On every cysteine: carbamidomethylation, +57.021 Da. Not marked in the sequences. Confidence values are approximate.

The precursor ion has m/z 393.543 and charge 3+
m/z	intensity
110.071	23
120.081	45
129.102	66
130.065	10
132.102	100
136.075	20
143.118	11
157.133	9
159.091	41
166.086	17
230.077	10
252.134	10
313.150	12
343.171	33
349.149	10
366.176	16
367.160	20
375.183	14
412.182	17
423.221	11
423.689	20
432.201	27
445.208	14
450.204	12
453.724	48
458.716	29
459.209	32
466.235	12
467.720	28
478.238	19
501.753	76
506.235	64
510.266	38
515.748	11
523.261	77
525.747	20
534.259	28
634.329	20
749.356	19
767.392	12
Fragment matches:
132.102  y1
343.171  b3
506.235  b4
634.329  b5
749.356  b6
375.183  b6^2+
432.201  b7^2+
467.720  b8^2+
366.176  b6-H2O^2+
423.689  b7-NH3^2+
458.716  b8-H2O^2+
459.209  b8-NH3^2+
515.748  b9-NH3^2+
478.238  a4
136.075  imm(Y)
Suggested sequence: RGEYKDNALL - high, 99%
Mods: none | Formula: C51H83N15O17 | Explained intensity: 41% | Bonds covered: 7 of 9 | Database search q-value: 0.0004 | Species: Homo sapiens | Neutral mass: 1177.607 Da | Order not shown by the fragments: R1-E3

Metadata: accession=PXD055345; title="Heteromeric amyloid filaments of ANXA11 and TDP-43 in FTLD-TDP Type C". The sample originates from Homo sapiens. Sample details: material: prefrontal cortex, sarkosyl-insoluble filament extract; clinical group: FTLD-TDP type C; extract: sarkosyl-insoluble, chymotrypsin digest; fraction: 3. Enzyme: chymotrypsin. How were the spectra acquired? On Q Exactive Plus, using HCD.